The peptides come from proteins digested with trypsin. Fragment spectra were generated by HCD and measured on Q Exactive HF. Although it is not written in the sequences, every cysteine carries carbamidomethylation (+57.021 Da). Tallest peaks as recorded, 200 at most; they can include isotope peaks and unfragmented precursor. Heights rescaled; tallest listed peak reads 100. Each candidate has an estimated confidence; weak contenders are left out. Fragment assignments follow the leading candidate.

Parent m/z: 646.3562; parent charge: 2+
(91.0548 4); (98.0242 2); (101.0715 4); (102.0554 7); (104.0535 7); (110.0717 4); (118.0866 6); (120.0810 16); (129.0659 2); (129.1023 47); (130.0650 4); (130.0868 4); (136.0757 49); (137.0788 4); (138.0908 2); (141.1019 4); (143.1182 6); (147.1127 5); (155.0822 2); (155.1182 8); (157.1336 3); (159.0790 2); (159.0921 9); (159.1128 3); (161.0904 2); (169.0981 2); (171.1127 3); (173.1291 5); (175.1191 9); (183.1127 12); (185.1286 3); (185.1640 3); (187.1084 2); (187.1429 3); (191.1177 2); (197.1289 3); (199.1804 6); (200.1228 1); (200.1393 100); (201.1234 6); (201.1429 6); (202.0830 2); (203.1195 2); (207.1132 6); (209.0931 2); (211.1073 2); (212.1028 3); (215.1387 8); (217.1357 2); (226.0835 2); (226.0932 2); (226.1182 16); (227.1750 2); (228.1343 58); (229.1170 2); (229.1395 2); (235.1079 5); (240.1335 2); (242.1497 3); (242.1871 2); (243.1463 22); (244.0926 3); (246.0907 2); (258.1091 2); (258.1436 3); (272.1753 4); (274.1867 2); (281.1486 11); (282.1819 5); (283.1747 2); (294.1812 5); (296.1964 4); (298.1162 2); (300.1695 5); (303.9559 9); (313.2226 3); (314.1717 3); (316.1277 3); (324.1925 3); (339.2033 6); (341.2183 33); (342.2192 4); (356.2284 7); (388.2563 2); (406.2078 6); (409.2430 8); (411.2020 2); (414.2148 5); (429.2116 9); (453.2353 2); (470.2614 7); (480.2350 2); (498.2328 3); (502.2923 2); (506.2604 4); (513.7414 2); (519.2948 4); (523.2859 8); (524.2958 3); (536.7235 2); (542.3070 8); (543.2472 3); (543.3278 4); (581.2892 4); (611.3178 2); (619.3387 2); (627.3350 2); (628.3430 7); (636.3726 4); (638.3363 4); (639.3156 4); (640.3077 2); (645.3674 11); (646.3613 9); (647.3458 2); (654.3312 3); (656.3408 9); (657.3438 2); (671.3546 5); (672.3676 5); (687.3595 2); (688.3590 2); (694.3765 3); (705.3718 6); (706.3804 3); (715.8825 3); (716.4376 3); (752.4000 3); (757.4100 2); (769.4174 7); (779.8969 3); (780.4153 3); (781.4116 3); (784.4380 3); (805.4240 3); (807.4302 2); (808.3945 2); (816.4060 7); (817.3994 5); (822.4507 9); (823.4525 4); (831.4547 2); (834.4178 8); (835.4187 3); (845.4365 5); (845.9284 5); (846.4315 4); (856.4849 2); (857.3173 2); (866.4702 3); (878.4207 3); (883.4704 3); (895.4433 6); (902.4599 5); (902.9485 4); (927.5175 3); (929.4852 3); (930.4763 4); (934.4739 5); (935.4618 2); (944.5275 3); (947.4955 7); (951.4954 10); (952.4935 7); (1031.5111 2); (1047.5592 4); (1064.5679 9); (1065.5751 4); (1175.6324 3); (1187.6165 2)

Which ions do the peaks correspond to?
118.0866	y1
281.1486	y2
409.2430	y3
523.2859	y4
636.3726	y5
822.4507	y6
951.4954	y7
1064.5679	y8
228.1343	b2
341.2183	b3
470.2614	b4
656.3408	b5
769.4174	b6
883.4704	b7
506.2604	y4-NH3
619.3387	y5-NH3
805.4240	y6-NH3
934.4739	y7-NH3
1047.5592	y8-NH3
211.1073	b2-NH3
324.1925	b3-NH3
453.2353	b4-NH3
638.3363	b5-H2O
639.3156	b5-NH3
752.4000	b6-NH3
200.1393	a2
313.2226	a3
628.3430	a5
199.1804	LI-CO internal
227.1750	LI internal
243.1463	NK internal
272.1753	WL-CO internal
298.1162	EW-H2O internal
300.1695	WL internal
316.1277	EW internal
356.2284	LNK internal
406.2078	NKY internal
411.2020	IEW-H2O internal
414.2148	WLN internal
429.2116	IEW internal
519.2948	LNKY internal
542.3070	WLNK internal
102.0554	immonium E
136.0757	immonium Y
159.0921	immonium W
137.0788	immonium Y isotope
201.1429	a2 isotope
229.1395	b2 isotope
342.2192	b3 isotope
657.3438	b5 isotope
823.4525	y6 isotope
952.4935	y7 isotope
1065.5751	y8 isotope

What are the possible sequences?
{"NLIEWLNKYV": 0.99}

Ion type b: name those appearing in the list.
b2, b3, b4, b5, b6 and b7.

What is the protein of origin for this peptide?
Carboxymethylenebutenolidase homolog (Cmbl, Q8R1G2), residues 236 to 245.